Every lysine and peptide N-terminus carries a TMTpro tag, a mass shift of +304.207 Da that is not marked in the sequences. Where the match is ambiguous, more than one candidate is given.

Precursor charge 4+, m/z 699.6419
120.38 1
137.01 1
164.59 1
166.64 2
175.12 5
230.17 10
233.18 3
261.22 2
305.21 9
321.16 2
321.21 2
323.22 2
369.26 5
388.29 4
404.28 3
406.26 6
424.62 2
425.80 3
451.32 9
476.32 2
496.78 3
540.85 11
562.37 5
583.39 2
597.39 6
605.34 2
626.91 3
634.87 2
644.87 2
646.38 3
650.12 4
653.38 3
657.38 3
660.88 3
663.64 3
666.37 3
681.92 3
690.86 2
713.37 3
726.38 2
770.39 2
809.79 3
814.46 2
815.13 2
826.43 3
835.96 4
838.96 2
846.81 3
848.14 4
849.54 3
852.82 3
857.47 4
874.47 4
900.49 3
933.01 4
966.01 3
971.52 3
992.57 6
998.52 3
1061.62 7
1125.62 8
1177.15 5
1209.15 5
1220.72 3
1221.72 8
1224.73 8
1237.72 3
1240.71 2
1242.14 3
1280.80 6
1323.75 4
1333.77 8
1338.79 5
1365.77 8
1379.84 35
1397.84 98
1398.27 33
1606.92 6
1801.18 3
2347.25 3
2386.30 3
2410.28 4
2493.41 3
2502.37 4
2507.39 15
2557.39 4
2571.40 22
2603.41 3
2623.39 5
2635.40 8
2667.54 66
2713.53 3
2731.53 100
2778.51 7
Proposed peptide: KLTELSM[+15.9949]QDEELM[+15.9949]KR (90%)
PTMs: oxidation on M7 and oxidation on M13 | Elemental formula: C101[13C]21H210N24[15N]6O38S2 | Calculated monoisotopic mass: 2794.5390 Da | Precursor mass error: -0.2 ppm | Bonds covered: 9 of 14 | Protein: Mitochondrial import inner membrane translocase subunit Tim10 (Timm10, P62073) | Protein positions: 68-82 | Measured neutral mass: 2794.538 Da
Ion assignments:
* 175.12 = y1
* 305.21 = tag ion
* 369.26 = b1++
* 425.80 = b2++
* 476.32 = b3++
* 540.85 = b4++
* 597.39 = b5++
* 835.96 = b9++
* 874.47 = b14+++
* 900.49 = b10++
* 1061.62 = y6-CH4SO
* 1125.62 = y6
* 1280.80 = b6
* 1398.27 = parent++
* 1606.92 = b9-CH4SO
* 2603.41 = b14-H2O

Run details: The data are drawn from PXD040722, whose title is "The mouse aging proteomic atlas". The sample comes from Mus musculus. The digesting enzyme was trypsin. Acquisition was done on Orbitrap Fusion Lumos.